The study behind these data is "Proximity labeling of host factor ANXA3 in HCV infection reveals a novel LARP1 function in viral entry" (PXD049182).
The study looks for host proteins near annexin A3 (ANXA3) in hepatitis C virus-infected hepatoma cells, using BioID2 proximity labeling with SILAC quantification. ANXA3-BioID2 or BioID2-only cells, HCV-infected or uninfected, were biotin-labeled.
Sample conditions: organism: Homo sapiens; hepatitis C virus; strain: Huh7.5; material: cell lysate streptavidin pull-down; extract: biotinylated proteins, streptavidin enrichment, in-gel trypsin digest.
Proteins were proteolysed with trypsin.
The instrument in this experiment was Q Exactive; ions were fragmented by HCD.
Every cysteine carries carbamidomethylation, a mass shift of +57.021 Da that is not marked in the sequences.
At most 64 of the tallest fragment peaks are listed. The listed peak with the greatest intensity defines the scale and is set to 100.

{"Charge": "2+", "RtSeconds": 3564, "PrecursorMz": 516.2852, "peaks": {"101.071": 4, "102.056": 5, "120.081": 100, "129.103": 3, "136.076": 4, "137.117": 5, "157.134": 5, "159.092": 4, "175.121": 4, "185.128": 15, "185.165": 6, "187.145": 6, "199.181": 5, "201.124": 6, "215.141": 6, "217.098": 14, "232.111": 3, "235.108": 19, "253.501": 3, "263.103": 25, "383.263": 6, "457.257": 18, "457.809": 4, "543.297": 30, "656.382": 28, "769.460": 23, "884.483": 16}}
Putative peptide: FDILCVVR[Label:13C(6)15N(4)] (confidence 0.99)
Modifications: a heavy SILAC label on R8
Formula: C40[13C]6H76N8[15N]4O12S
Calculated mass: 1030.5509 Da
Cleavages seen: 6 of 7
What each peak is:
* 120.081 = immonium F
* 185.128 = y1
* 235.108 = a2
* 263.103 = b2
* 383.263 = y3
* 543.297 = y4
* 656.382 = y5
* 769.460 = y6
* 884.483 = y7